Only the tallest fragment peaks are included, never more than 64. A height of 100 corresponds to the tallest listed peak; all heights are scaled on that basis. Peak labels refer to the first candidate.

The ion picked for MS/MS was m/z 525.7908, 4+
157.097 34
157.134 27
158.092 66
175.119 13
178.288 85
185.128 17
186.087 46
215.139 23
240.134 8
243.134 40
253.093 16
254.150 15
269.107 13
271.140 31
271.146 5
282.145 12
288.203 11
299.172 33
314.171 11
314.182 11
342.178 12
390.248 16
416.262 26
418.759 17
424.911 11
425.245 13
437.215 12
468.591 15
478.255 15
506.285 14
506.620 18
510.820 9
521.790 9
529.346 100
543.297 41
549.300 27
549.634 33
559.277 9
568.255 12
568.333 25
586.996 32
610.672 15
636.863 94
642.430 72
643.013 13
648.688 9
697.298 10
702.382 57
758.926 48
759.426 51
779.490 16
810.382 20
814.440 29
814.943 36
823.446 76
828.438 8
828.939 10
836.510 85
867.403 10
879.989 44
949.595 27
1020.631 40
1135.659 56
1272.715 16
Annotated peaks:
175.119: y1
288.203: y2
416.262: y3
529.346: y4
642.430: y5
779.490: y6
390.248: y6²⁺
836.510: y7
418.759: y7²⁺
949.595: y8
1020.631: y9
510.820: y9²⁺
1135.659: y10
568.333: y10²⁺
1272.715: y11
636.863: y11²⁺
424.911: y11³⁺
702.382: y12²⁺
468.591: y12³⁺
758.926: y13²⁺
506.285: y13³⁺
823.446: y14²⁺
549.300: y14³⁺
879.989: y15²⁺
586.996: y15³⁺
610.672: y16³⁺
648.688: y17³⁺
157.097: b2
271.140: b3
342.178: b4
158.092: y1-NH3
814.440: y14-H2O²⁺
314.182: a4
157.134: internal-AI-CO
185.128: internal-AI
186.087: internal-NA
215.139: internal-IE-CO
243.134: internal-IE
253.093: internal-HD
269.107: internal-MH
299.172: internal-NAI
314.171: internal-AIE
437.215: internal-HDAI
425.245: y11³⁺ isotope
506.620: y13³⁺ isotope
549.634: y14³⁺ isotope
759.426: y13²⁺ isotope
814.943: y14-H2O²⁺ isotope
Candidate: GVNAIELMHDAIGHILQLR 99%
Modified residues: none
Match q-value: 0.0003
Protein: Acetylornithine deacetylase (argE, Q8X742)
Organism: Escherichia coli
Neutral mass: 2099.134 Da

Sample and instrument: The sample originates from Escherichia coli. Digestion: trypsin. The mass spectrometer was Orbitrap Fusion Lumos.